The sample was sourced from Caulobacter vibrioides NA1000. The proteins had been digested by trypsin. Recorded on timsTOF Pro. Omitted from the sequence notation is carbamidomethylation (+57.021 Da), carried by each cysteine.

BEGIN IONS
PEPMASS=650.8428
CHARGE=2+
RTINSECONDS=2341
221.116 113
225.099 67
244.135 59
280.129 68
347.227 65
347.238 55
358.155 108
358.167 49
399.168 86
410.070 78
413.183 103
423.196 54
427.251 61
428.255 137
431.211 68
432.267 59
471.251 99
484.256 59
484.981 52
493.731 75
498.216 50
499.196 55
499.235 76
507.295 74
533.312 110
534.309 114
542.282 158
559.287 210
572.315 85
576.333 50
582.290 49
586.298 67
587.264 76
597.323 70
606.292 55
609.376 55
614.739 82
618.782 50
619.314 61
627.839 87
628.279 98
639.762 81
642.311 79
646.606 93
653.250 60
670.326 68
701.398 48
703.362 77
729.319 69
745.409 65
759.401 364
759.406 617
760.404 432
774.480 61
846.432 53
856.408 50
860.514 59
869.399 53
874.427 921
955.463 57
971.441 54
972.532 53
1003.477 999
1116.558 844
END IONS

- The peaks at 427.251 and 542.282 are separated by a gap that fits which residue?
  gap=115.031; residue=aspartate (D); residue mass=115.027

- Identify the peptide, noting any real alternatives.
  ALLQ(+0.98)DPEWVTK (prob. 99%)

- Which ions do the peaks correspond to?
  y3 347.227
PEW internal 413.183
b4 427.251
y8-NH3 2+ 493.731
y4 533.312
b5 542.282
y6 759.406
y6 isotope 760.404
y7-H2O 856.408
y7 874.427
y8 1003.477
y9 1116.558

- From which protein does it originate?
  Old yellow enzyme (OYE)-family NADH:flavin oxidoreductase (CCNA_02213, A0A0H3C8H7), residues 332 to 342.

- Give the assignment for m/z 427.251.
  m/z 427.251, ion b4, the first 4 residues (ALLQ), charge 1+.

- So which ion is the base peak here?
  Ion: y8. m/z: 1003.477. Corresponds to the last 8 residues (QDPEWVTK), charge 1+.

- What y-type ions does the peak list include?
  y3, y4, y6, y7, y8 and y9.